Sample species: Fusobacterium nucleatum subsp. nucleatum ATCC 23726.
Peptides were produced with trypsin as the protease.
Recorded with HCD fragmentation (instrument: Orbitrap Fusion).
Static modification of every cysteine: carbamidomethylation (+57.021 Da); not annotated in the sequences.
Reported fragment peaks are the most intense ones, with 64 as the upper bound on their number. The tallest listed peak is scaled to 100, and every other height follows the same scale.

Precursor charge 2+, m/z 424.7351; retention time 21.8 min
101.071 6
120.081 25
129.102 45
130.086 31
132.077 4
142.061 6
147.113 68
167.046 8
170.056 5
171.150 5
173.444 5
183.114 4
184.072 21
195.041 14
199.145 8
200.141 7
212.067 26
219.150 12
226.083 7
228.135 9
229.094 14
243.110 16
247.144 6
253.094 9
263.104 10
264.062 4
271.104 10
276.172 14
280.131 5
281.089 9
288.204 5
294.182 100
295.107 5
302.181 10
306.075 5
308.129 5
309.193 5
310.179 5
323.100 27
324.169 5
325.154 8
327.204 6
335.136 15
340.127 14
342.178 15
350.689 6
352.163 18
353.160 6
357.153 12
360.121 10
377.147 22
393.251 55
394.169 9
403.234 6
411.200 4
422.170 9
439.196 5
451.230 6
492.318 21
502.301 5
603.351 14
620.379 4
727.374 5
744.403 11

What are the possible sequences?
NNQVVFK (confidence 0.99)

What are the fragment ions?
294.18 -> y(2) | 147.11 -> y(1) | 393.25 -> y(3) | 129.10 -> y(1)-H2O | 130.09 -> y(1)-NH3 | 212.07 -> b(2)-NH3 | 120.08 -> F immonium | 492.32 -> y(4) | 243.11 -> int. NQ | 342.18 -> int. NQV | 340.13 -> b(3)-NH3 | 229.09 -> b(2) | 603.35 -> y(5)-NH3 | 276.17 -> y(2)-H2O | 219.15 -> int. VF-CO | 357.15 -> b(3) | 302.18 -> y(5)-NH3 2+ | 228.14 -> int. QV | 199.15 -> int. VV | 200.14 -> int. QV-CO | 101.07 -> Q immonium | 327.20 -> int. QVV | 247.14 -> int. VF | 171.15 -> int. VV-CO | 439.20 -> b(4)-NH3 | 620.38 -> y(5)

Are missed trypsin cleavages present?
No site was missed.